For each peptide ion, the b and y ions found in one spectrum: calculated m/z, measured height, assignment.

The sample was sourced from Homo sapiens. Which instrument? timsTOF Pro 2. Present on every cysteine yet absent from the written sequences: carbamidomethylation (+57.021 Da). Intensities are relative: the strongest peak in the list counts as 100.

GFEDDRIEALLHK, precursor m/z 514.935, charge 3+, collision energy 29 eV
284.172(55) <y2>
397.256(24) <y3>
449.167(52) <b4>
490.306(45) <y8^2+>
547.819(50) <y9^2+>
581.377(37) <y5>
605.333(56) <y10^2+>
669.854(100) <y11^2+>
710.420(28) <y6>
720.295(60) <b6>
823.504(34) <y7>

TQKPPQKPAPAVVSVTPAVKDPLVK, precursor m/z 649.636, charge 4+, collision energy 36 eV
358.208(87) <b3>
455.261(45) <b4>
456.318(100) <y4>
483.803(29) <y9^2+>
534.327(20) <y10^2+>
537.309(25) <b10^2+>
571.345(44) <y5>
583.861(39) <y11^2+>
622.362(32) <b12^2+>
671.896(13) <b13^2+>
676.911(26) <y13^2+>
699.440(14) <y6>
715.412(64) <b14^2+>
798.508(32) <y7>
808.468(48) <b7>
810.490(35) <y16^2+>
869.545(18) <y8>
966.598(51) <y9>
1067.646(19) <y10>

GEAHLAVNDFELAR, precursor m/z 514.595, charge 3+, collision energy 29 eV
246.156(19) <y2>
359.240(23) <y3>
395.167(35) <b4>
396.704(9) <b8^2+>
454.217(28) <b9^2+>
488.283(100) <y4>
508.251(19) <b5>
579.289(43) <b6>
635.351(27) <y5>
678.357(32) <b7>
750.378(7) <y6>
792.400(15) <b8>
864.421(11) <y7>
907.427(23) <b9>
1034.526(6) <y9>
1054.495(8) <b10>
1183.538(16) <b11>

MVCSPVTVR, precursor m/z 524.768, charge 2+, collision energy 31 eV
375.235(31) <y3>
571.356(100) <y5>
658.388(18) <y6>
818.419(40) <y7>
917.487(20) <y8>

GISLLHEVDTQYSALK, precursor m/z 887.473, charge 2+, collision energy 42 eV
258.145(53) <b3>
371.229(71) <b4>
418.266(88) <y4>
484.313(51) <b5>
581.329(100) <y5>
621.372(42) <b6>
709.388(35) <y6>
750.414(29) <b7>
849.483(43) <b8>
925.463(35) <y8>
1024.531(43) <y9>
1153.573(34) <y10>
1290.632(42) <y11>
1514.749(48) <b14>

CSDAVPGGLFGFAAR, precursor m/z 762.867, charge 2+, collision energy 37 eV
434.134(99) <b4>
533.202(82) <b5>
838.457(88) <y8>
992.531(100) <y10>
1162.637(86) <y12>

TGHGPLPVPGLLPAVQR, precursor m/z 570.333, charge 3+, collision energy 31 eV
285.672(68) <y5^2+>
303.178(40) <y2>
330.677(57) <b7^2+>
402.246(33) <y3>
450.210(31) <b5>
473.283(25) <y4>
563.294(31) <b6>
570.332(100) <b12^2+>
570.336(54) <y5>
660.346(47) <b7>
683.420(35) <y6>
759.415(32) <b8>
796.504(38) <y7>
853.525(27) <y8>
950.578(30) <y9>
1026.573(41) <b11>
1139.657(13) <b12>

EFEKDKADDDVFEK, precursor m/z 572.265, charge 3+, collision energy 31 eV
276.155(74) <y2>
277.118(69) <b2>
319.163(56) <y5^2+>
406.161(54) <b3>
423.224(69) <y3>
469.709(12) <y8^2+>
482.225(82) <b8^2+>
522.292(35) <y4>
533.756(43) <y9^2+>
534.256(72) <b4>
591.270(70) <y10^2+>
597.251(5) <b10^2+>
637.319(57) <y5>
646.786(97) <b11^2+>
649.283(17) <b5>
655.317(57) <y11^2+>
719.838(47) <y12^2+>
720.320(45) <b12^2+>
752.346(100) <y6>
777.378(29) <b6>
784.841(43) <b13^2+>
793.373(61) <y13^2+>
867.373(38) <y7>
938.410(64) <y8>
1066.505(62) <y9>
1181.532(34) <y10>

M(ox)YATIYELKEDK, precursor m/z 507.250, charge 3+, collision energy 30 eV
262.140(69) <y2>
311.106(35) <b2>
316.684(100) <y5^2+>
391.182(61) <y3>
462.737(36) <y7^2+>
483.191(61) <b4>
519.277(65) <y4>
519.279(48) <y8^2+>
569.803(69) <y9^2+>
596.275(41) <b5>
605.322(53) <y10^2+>
632.361(52) <y5>
686.853(70) <y11^2+>
687.318(47) <b11^2+>
759.338(22) <b6>
761.404(47) <y6>
924.467(15) <y7>
1037.551(37) <y8>
1138.599(38) <y9>